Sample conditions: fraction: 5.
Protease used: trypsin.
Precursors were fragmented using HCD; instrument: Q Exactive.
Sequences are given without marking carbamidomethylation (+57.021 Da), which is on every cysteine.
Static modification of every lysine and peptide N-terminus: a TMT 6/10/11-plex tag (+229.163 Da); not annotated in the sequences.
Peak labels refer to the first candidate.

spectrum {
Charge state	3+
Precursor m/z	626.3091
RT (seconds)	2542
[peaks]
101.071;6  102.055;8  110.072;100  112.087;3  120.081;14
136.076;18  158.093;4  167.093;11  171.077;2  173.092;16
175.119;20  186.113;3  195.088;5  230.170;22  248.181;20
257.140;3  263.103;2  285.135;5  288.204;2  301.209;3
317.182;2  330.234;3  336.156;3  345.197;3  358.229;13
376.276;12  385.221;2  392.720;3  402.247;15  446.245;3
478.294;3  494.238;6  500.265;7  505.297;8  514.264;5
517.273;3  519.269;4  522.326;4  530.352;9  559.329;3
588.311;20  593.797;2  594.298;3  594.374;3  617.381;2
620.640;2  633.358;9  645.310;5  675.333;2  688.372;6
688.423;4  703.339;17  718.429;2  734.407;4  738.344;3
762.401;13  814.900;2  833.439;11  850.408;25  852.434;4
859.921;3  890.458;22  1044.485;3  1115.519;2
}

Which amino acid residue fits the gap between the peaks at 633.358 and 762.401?
Between the peaks lies a gap of 129.043, matching glutamate (E), for which the residue mass is 129.043.

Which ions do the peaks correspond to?
immonium Q = 101.071, immonium E = 102.055, immonium H = 110.072, immonium R-NH3 = 112.087, immonium F = 120.081, y1-NH3 = 158.093, GH-CO internal = 167.093, y1 = 175.119, GH internal = 195.088, cleaved tag = 230.170, HF-CO internal = 257.140, FD internal = 263.103, HF internal = 285.135, y2 = 288.204, a1 = 330.234, b1 = 358.229, y3-NH3 = 385.221, y3 = 402.247, y8++ = 494.238, b2 = 505.297, b7++ = 514.264, y4 = 517.273, y5 = 588.311, p-NH3+++ = 620.640, b3 = 633.358, b9++ = 645.310, y6 = 703.339, a4 = 734.407, b11++ = 738.344, b4 = 762.401, b5 = 833.439, y7 = 850.408, b6 = 890.458, y9 = 1044.485, y10 = 1115.519

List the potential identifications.
* QFQEAGHFDADNIR	0.99